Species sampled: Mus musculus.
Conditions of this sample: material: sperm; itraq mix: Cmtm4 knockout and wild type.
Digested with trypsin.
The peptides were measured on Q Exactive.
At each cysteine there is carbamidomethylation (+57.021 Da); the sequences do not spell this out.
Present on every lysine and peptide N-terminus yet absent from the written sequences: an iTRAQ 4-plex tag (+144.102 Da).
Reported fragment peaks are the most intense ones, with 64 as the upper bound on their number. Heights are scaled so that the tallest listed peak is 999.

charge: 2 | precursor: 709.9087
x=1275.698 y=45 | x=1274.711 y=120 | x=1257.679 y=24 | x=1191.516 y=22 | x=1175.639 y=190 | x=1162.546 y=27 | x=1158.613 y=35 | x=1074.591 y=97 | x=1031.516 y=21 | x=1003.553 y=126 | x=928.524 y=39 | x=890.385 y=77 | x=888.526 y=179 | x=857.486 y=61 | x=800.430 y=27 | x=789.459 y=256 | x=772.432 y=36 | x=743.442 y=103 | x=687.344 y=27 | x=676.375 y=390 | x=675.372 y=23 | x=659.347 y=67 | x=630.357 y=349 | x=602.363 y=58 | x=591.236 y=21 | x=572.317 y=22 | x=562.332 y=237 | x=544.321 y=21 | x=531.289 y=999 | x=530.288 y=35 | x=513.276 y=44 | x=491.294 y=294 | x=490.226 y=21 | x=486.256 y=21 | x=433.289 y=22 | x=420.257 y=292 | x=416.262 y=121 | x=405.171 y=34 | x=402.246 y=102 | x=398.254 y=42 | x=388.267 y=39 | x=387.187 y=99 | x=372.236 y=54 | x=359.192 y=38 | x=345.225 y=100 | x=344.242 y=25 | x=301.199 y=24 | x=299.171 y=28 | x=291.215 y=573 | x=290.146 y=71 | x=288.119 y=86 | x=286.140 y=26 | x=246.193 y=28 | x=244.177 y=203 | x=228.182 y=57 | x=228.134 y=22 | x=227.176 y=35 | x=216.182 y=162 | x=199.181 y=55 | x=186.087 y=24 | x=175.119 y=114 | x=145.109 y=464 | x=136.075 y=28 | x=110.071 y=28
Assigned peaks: intact tag = 145.11; int NA = 186.09; a1 = 216.18; int IN = 228.13; b1 = 244.18; int ADV = 286.14; int TAD = 288.12; y1 = 291.22; int INA = 299.17; b2 = 345.23; int TADV = 387.19; a3 = 388.27; b3-H2O = 398.25; y2-H2O = 402.25; b3 = 416.26; y2 = 420.26; y3 = 491.29; b4-H2O = 513.28; b4 = 531.29; y4-H2O = 544.32; y4 = 562.33; a5 = 602.36; b5 = 630.36; y5-NH3 = 659.35; y5 = 676.38; b6 = 743.44; y6-NH3 = 772.43; y6 = 789.46; b7 = 857.49; y7 = 888.53; b8 = 928.52; y8 = 1003.55; y9 = 1074.59; y10-NH3 = 1158.61; y10 = 1175.64
ID: VTADVINAAEK [0.99]
Modifications: only the fixed ones | Calculated mass: 1417.8020 Da | Precursor mass error: +0.6 ppm | Share of listed intensity explained: 84% | Bonds covered: 10 of 10 | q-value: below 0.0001 | Source protein: D-3-phosphoglycerate dehydrogenase (Phgdh, Q61753) | Order taken from the database: none